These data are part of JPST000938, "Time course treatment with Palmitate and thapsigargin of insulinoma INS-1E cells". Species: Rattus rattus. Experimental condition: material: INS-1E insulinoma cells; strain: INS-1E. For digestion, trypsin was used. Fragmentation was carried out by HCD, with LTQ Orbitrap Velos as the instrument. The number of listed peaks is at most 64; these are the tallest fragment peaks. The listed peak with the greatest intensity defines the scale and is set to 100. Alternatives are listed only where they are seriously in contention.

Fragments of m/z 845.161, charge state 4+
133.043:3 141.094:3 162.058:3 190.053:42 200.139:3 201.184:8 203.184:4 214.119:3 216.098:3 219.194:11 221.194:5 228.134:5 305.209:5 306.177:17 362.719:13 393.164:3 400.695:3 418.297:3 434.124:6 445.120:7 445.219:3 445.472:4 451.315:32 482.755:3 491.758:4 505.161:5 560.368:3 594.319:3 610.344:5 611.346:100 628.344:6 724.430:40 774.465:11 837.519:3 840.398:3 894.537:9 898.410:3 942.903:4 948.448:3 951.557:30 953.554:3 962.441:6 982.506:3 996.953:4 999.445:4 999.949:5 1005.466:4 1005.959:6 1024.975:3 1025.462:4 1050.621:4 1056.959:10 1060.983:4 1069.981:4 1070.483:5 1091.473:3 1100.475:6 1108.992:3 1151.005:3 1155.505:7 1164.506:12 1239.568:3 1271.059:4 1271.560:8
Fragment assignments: 611.346 y2 | 190.053 b1 | 724.430 y3 | 451.315 y1 | 951.557 y6 | 306.177 y2 2+ | 362.719 y3 2+ | 1164.506 b21 2+ | 1056.959 b19 2+ | 894.537 y5 | 1271.560 b24 2+ isotope | 1155.505 b21-H2O 2+ | 1100.475 b20 2+ | 434.124 b3 | 228.134 internal NL | 505.161 b4 | 999.949 b18 2+ isotope | 305.209 intact tag | 1271.059 b24 2+ | 1050.621 y7 | 942.903 b17 2+ | 999.445 b18 2+ | 1091.473 b20-H2O 2+ | 837.519 y4 | 133.043 imm(C(cam)) | 216.098 internal TN | 594.319 y2-NH3 | 214.119 internal VGG | 162.058 a1 | 200.139 internal NL-CO
Top candidate: (ac)-M(ox)EDAGEDASIHRLEGTNLDSQVGGLIC(cam)K(itraq8)
Match confidence: 99%
Mods: acetylation on the N-terminus, oxidation on M1, carbamidomethylation on C27 and an iTRAQ 8-plex tag on K28 | Calculated monoisotopic mass: 3376.6182 Da